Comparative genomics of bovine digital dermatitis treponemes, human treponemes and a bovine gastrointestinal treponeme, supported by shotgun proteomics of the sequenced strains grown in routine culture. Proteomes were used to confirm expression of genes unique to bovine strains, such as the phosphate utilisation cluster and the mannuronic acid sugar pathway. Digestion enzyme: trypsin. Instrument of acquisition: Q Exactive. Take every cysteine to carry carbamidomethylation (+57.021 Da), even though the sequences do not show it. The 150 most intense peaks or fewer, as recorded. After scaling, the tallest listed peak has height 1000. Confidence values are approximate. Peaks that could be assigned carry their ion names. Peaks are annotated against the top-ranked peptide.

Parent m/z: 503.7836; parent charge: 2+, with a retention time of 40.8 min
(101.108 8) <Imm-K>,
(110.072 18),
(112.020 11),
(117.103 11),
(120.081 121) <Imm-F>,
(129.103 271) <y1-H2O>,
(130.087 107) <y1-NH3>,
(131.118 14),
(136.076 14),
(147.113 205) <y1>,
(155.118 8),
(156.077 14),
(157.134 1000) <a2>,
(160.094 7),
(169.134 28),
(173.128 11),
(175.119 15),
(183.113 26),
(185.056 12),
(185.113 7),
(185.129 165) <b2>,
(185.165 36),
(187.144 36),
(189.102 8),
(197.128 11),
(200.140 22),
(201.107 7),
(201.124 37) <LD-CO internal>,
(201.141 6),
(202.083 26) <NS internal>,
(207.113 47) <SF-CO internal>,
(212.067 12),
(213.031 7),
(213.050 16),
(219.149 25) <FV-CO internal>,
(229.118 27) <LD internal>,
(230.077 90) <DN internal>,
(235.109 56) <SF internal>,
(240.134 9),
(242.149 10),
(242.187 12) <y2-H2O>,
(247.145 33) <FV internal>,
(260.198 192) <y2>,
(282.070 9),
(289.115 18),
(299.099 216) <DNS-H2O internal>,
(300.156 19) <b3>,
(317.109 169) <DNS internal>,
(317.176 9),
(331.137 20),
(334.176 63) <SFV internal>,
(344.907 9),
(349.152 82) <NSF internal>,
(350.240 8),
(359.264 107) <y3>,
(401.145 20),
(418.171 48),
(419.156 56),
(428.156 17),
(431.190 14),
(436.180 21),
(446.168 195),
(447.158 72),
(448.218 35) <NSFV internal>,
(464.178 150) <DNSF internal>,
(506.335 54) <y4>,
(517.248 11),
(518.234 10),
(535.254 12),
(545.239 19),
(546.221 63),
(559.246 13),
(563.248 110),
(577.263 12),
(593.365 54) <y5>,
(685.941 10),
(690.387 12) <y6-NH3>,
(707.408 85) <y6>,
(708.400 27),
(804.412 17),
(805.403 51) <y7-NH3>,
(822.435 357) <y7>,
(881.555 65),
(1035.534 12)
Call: ALDNSFVIK (very high)
PTMs: none
Calculated monoisotopic mass: 1005.5495 Da
Precursor mass error: +3.1 ppm
Cleavages seen: 7 of 8
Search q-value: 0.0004
Precursor neutral mass: 1005.553 Da
Order taken from the database: A1-L2